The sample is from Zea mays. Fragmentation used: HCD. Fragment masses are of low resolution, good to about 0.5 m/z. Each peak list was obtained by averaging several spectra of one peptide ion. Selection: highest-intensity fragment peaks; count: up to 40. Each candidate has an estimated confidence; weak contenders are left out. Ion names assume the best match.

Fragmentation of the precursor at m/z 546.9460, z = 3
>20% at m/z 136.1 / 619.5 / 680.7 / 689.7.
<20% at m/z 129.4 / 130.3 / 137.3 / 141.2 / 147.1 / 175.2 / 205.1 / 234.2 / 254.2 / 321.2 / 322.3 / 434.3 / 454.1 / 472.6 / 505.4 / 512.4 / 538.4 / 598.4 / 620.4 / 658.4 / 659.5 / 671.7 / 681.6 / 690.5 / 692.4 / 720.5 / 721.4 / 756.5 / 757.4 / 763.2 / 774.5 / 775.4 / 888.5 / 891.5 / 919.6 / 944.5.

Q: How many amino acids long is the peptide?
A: The peptide has 16 residues.

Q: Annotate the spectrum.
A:
* 147.1 = y1
* 234.2 = y2
* 321.2 = y3
* 434.3 = y4
* 619.5 = y6
* 720.5 = y7
* 689.7 = y13++
* 763.2 = y14++
* 756.5 = b8
* 919.6 = b9
* 505.4 = y10-H2O++
* 136.1 = imm Y
* 620.4 = y6 isotope
* 721.4 = y7 isotope
* 757.4 = b8 isotope

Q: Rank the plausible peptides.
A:
* GGFPRPSGYTGQLSSK (confidence 99%)

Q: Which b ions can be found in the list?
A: b8 and b9.

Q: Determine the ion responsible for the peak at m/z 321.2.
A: m/z 321.2 corresponds to y3, i.e. the last 3 residues (SSK), charge 1+.